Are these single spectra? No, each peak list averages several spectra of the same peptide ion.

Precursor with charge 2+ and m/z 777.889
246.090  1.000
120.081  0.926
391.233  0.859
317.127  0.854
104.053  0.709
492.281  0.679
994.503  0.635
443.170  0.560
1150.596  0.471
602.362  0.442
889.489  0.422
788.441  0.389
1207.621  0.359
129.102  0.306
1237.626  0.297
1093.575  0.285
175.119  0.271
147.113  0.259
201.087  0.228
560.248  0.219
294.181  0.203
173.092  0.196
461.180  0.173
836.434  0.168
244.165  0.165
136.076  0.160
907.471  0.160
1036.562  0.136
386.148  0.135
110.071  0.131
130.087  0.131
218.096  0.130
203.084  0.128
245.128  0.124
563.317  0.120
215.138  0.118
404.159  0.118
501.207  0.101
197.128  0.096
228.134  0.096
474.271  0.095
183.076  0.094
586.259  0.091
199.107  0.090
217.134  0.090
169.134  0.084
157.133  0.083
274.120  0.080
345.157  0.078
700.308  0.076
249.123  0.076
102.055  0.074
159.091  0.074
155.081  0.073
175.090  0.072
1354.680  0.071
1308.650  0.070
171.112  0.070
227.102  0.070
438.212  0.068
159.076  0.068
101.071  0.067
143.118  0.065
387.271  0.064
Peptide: EAFGGGFTWGSALVR
Confidence: 0.99
Also possible: none in contention
Mods: none | Intensity explained: 32% | Bonds covered: 10 of 14 | Order not shown by the fragments: E1-A2, G10-A12, L13-V14
Fragment assignments:
246.090  1.000 "?"
120.081  0.926 "F immonium"
391.233  0.859 "?"
317.127  0.854 "?"
104.053  0.709 "?"
492.281  0.679 "?"
994.503  0.635 "?"
443.170  0.560 "?"
1150.596  0.471 "y11"
602.362  0.442 "y6"
889.489  0.422 "y8"
788.441  0.389 "y7"
1207.621  0.359 "y12"
129.102  0.306 "?"
1237.626  0.297 "?"
1093.575  0.285 "y10"
175.119  0.271 "y1"
147.113  0.259 "?"
201.087  0.228 "b2"
560.248  0.219 "?"
294.181  0.203 "?"
173.092  0.196 "a2"
461.180  0.173 "?"
836.434  0.168 "?"
244.165  0.165 "?"
136.076  0.160 "?"
907.471  0.160 "?"
1036.562  0.136 "y9"
386.148  0.135 "?"
110.071  0.131 "?"
130.087  0.131 "?"
218.096  0.130 "?"
203.084  0.128 "?"
245.128  0.124 "?"
563.317  0.120 "?"
215.138  0.118 "?"
404.159  0.118 "?"
501.207  0.101 "b6-H2O"
197.128  0.096 "?"
228.134  0.096 "?"
474.271  0.095 "?"
183.076  0.094 "b2-H2O"
586.259  0.091 "?"
199.107  0.090 "?"
217.134  0.090 "?"
169.134  0.084 "?"
157.133  0.083 "?"
274.120  0.080 "?"
345.157  0.078 "TWG internal"
700.308  0.076 "?"
249.123  0.076 "?"
102.055  0.074 "a1"
159.091  0.074 "W immonium"
155.081  0.073 "?"
175.090  0.072 "?"
1354.680  0.071 "y13"
1308.650  0.070 "?"
171.112  0.070 "?"
227.102  0.070 "?"
438.212  0.068 "?"
159.076  0.068 "?"
101.071  0.067 "?"
143.118  0.065 "?"
387.271  0.064 "y3"

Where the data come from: The biological material was derived from Escherichia coli. MS/MS fragmentation: HCD.